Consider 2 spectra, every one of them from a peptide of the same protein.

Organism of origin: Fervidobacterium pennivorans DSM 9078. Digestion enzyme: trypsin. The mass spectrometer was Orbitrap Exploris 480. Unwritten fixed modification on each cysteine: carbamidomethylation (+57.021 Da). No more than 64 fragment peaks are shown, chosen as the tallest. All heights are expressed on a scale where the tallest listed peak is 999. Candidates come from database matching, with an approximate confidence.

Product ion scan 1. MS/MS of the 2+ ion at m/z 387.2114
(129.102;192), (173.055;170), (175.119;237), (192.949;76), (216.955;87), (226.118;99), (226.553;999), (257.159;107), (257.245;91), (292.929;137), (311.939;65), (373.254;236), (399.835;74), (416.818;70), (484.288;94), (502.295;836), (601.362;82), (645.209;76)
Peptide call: DGVEVVR
Estimated confidence: high
Interpreted peaks: 173.06 -> b2; 175.12 -> y1; 257.16 -> y2-NH3; 373.25 -> y3; 484.29 -> y4-H2O; 502.30 -> y4; 601.36 -> y5

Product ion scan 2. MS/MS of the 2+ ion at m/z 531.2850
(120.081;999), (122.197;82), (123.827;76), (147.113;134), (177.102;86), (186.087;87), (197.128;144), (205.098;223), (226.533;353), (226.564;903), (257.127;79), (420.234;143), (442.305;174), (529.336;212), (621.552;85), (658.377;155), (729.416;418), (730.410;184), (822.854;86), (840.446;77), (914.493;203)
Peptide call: FGQAESPVVK
Estimated confidence: high
Interpreted peaks: 120.08 -> F immonium; 147.11 -> y1; 177.10 -> a2; 186.09 -> internal-GQ; 197.13 -> internal-PV; 205.10 -> b2; 257.13 -> internal-GQA; 420.23 -> y8-H2O²⁺; 442.31 -> y4; 529.34 -> y5; 658.38 -> y6; 729.42 -> y7; 840.45 -> y8-NH3; 914.49 -> y9

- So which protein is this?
  Fibronectin type-III domain-containing protein (Ferpe_1845, H9UEF3).

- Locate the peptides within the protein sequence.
  DGVEVVR (156-162), FGQAESPVVK (540-549).

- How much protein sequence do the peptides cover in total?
  That is 17 of 1131 residues, so 2%.